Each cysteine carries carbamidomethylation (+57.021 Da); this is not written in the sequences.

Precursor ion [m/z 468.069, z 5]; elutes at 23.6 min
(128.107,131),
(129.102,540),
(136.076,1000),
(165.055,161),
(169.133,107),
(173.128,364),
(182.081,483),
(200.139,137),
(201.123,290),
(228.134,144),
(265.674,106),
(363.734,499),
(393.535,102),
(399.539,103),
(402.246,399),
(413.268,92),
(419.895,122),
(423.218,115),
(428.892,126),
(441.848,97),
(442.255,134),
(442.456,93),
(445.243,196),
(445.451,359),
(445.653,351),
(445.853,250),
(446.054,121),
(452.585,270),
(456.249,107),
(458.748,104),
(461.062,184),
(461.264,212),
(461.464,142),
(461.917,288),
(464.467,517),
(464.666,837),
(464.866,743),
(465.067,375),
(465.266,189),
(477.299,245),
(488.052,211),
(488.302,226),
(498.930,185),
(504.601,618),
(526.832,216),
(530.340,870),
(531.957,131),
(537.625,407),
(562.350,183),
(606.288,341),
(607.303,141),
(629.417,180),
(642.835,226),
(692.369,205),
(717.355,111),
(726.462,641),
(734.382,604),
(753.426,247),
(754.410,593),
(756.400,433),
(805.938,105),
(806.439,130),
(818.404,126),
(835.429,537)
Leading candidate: EEERRKKEQAVQVPVKGRGL, probability 0.90
PTMs: none | Calculated monoisotopic mass: 2335.3084 Da | Explained intensity: 46% | Bonds covered: 7 of 19 | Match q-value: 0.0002 | Source protein: Protein PRRC2B (PRRC2B, Q5JSZ5) | Taxon: Homo sapiens | Order taken from the database: E1-Q9, P14-V15, G17-L20
Matched peaks:
(128.107,131) ?,
(129.102,540) ?,
(136.076,1000) ?,
(165.055,161) ?,
(169.133,107) ?,
(173.128,364) ?,
(182.081,483) ?,
(200.139,137) ?,
(201.123,290) ?,
(228.134,144) ?,
(265.674,106) y5^2,
(363.734,499) y7^2,
(393.535,102) ?,
(399.539,103) ?,
(402.246,399) y4,
(413.268,92) y8^2,
(419.895,122) ?,
(423.218,115) ?,
(428.892,126) b10^3,
(441.848,97) ?,
(442.255,134) int ERR,
(442.456,93) ?,
(445.243,196) ?,
(445.451,359) ?,
(445.653,351) ?,
(445.853,250) ?,
(446.054,121) ?,
(452.585,270) ?,
(456.249,107) ?,
(458.748,104) ?,
(461.062,184) ?,
(461.264,212) ?,
(461.464,142) ?,
(461.917,288) b11^3,
(464.467,517) parent-18^5,
(464.666,837) parent-17^5,
(464.866,743) parent-17^5 iso1,
(465.067,375) parent-17^5 iso2,
(465.266,189) parent-17^5 iso3,
(477.299,245) y9^2,
(488.052,211) ?,
(488.302,226) ?,
(498.930,185) ?,
(504.601,618) b12^3,
(526.832,216) y10^2,
(530.340,870) y5,
(531.957,131) ?,
(537.625,407) b13^3,
(562.350,183) y11^2,
(606.288,341) ?,
(607.303,141) ?,
(629.417,180) ?,
(642.835,226) b10^2,
(692.369,205) b11^2,
(717.355,111) ?,
(726.462,641) y7,
(734.382,604) ?,
(753.426,247) ?,
(754.410,593) ?,
(756.400,433) b12^2,
(805.938,105) b13^2,
(806.439,130) b13^2 iso1,
(818.404,126) ?,
(835.429,537) ?

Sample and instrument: The material is from Homo sapiens. Conditions of this sample: strain: HEK 293T; extract: chymotrypsin digest. The peptides come from proteins digested with chymotrypsin. How were the spectra acquired? On Q Exactive, using HCD.